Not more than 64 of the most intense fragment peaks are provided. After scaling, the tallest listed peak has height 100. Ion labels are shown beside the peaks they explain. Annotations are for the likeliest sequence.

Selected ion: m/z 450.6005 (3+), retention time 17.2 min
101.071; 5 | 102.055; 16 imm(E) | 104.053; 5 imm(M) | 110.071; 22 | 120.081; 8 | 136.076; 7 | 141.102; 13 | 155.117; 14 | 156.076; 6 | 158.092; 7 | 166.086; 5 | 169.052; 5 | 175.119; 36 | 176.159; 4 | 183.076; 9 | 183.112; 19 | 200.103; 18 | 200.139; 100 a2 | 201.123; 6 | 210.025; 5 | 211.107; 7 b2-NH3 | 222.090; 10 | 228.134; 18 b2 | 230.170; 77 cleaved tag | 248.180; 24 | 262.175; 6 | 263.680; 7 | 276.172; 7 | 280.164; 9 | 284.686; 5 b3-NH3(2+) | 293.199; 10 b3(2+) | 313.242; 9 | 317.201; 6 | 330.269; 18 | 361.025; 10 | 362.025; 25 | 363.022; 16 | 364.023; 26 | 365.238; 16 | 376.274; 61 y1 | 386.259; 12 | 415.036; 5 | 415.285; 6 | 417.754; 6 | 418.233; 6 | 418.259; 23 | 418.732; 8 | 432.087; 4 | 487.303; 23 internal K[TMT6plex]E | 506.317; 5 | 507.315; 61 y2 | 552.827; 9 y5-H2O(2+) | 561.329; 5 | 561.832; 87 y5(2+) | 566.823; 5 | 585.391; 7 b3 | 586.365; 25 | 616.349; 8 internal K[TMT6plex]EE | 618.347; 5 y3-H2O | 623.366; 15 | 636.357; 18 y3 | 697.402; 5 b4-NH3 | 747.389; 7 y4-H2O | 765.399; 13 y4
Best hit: NIK[TMT6plex]EEMK[TMT6plex], probability 0.99
Modifications: a TMT 6/10/11-plex tag on K3 and a TMT 6/10/11-plex tag on K7; Precursor mass error: +0.5 ppm; Cleavages seen: 5 of 6; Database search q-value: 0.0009; Residues whose order the peaks leave open: N1-I2

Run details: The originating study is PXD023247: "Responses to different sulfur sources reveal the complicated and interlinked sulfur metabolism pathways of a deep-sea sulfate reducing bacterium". In terms of species, the sample is from Oceanidesulfovibrio marinus. The sample: run type: fraction series; strain: CS1; material: cells. Peptides were generated by digestion with trypsin. Instrument used: Q Exactive Plus. Fragmentation used: HCD.